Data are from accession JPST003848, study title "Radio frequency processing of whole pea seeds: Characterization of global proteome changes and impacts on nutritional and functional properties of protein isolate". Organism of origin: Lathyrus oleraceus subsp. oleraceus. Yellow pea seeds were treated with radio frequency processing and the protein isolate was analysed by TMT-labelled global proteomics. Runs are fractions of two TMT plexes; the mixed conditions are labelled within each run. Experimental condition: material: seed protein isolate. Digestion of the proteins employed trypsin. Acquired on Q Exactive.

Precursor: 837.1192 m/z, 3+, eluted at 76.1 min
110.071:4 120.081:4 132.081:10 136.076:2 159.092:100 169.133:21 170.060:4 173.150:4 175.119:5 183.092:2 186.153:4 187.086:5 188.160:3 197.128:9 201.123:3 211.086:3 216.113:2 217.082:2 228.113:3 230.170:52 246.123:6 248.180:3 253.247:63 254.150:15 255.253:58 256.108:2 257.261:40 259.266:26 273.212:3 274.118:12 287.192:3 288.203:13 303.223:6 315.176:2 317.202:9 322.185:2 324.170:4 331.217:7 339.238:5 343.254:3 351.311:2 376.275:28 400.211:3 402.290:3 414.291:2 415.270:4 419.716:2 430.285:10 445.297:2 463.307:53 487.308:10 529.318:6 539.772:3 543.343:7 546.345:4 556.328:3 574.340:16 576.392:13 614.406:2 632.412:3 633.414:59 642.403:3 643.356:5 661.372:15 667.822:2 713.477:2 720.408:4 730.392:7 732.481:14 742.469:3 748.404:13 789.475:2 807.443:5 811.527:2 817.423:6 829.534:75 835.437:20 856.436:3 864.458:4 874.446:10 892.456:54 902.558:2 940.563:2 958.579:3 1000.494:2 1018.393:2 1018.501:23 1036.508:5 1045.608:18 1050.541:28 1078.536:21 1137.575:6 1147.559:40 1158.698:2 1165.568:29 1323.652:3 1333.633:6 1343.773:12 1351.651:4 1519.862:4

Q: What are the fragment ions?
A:
m/z 376.275: y1 +K[+229.1629]
m/z 463.307: y2 +S
m/z 576.392: y3 +I
m/z 633.414: y4 +G
m/z 732.481: y5 +V
m/z 829.534: y6 +P
m/z 415.270: y6^2
m/z 958.579: y7 +E
m/z 1045.608: y8 +S
m/z 1158.698: y9 +I
m/z 317.202: b1 +[+229.1629]-S
m/z 430.285: b2 +L
m/z 487.308: b3 +G
m/z 574.340: b4 +S
m/z 661.372: b5 +S
m/z 748.404: b6 +S
m/z 835.437: b7 +S
m/z 892.456: b8 +G
m/z 1078.536: b9 +W
m/z 1165.568: b10 +S
m/z 1351.651: b11 +W
m/z 445.297: y2-H2O
m/z 811.527: y6-H2O
m/z 940.563: y7-H2O
m/z 556.328: b4-H2O
m/z 643.356: b5-H2O
m/z 730.392: b6-H2O
m/z 817.423: b7-H2O
m/z 874.446: b8-H2O
m/z 1147.559: b10-H2O
m/z 1333.633: b11-H2O
m/z 402.290: a2
m/z 546.345: a4
m/z 720.408: a6
m/z 807.443: a7
m/z 864.458: a8
m/z 1050.541: a9
m/z 1137.575: a10
m/z 1323.652: a11
m/z 169.133: int(PV-CO)
m/z 197.128: int(PV)
m/z 201.123: int(IS)
m/z 217.082: int(SE)
m/z 246.123: int(WS-CO)
m/z 254.150: int(PVG)
m/z 256.108: int(WS-H2O)
m/z 274.118: int(WS)
m/z 159.092: W immonium
m/z 230.170: intact tag

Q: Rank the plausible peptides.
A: [+229.1629]-SLGSSSSGWSWISEPVGISK[+229.1629] (high)

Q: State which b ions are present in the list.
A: b1, b2, b3, b4, b5, b6, b7, b8, b9, b10 and b11.